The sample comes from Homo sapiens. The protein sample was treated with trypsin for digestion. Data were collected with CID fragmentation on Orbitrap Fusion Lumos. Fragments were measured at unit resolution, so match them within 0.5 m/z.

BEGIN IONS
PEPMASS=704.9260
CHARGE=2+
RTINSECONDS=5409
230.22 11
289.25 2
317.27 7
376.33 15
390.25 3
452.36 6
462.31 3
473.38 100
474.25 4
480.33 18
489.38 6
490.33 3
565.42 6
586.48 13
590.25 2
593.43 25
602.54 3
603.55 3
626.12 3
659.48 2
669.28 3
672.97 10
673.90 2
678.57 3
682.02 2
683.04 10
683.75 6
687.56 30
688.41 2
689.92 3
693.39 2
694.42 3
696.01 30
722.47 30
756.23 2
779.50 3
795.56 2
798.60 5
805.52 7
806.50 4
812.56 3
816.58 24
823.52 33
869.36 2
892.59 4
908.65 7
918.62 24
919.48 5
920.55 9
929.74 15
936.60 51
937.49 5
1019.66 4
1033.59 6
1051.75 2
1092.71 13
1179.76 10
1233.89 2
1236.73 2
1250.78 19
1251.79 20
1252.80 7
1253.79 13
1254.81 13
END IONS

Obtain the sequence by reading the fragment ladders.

Precursor neutral mass is 1407.837 Da (m/z 704.9260, charge state 2+).

Series: y; read from: C-terminus; start: water plus a proton (19.018):
y1 376.33: +357.31 = K(+229.16)
y2 473.38: +97.05 = P
y3 586.48: +113.10 = L/I
y4 687.56: +101.08 = T
y5 816.58: +129.02 = E
y6 929.74: +113.16 = L/I
y7 1092.71: +162.97 = Y
The last y ion falls 316.13 short of MH+, which corresponds to S with the terminal +229.16

Start at 1.007 (a proton) and follow the b series from the N-terminus:
b1 317.27: +316.26 = S with the terminal +229.16
b2 480.33: +163.06 = Y
b3 593.43: +113.10 = L/I
b4 722.47: +129.04 = E
b5 823.52: +101.05 = T
b6 936.60: +113.08 = L/I
b7 1033.59: +96.99 = P
Last b -> MH+ - H2O (whole peptide): 357.24 = K(+229.16)

Spectrum assigned to (tmt)-SYIETLPK(tmt) (calc. 1407.838 Da). The ladders do not distinguish L from I.

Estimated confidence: 99%
Ions assigned:
y1 +K(tmt): 376.33
y2 +P: 473.38
y3 +L: 586.48
y4 +T: 687.56
y5 +E: 816.58
y6 +I: 929.74
y7 +Y: 1092.71
b1 +(tmt)-S: 317.27
b2 +Y: 480.33
b3 +I: 593.43
b4 +E: 722.47
b5 +T: 823.52
b6 +L: 936.60
b7 +P: 1033.59
y5-H2O: 798.60
b2-H2O: 462.31
b5-H2O: 805.52
b6-H2O: 918.62
a1: 289.25
a2: 452.36
a3: 565.42
a4: 694.42
a6: 908.65
parent-H2O++: 696.01
y2 isotope: 474.25
y4 isotope: 688.41
b6-H2O isotope: 919.48
b6 isotope: 937.49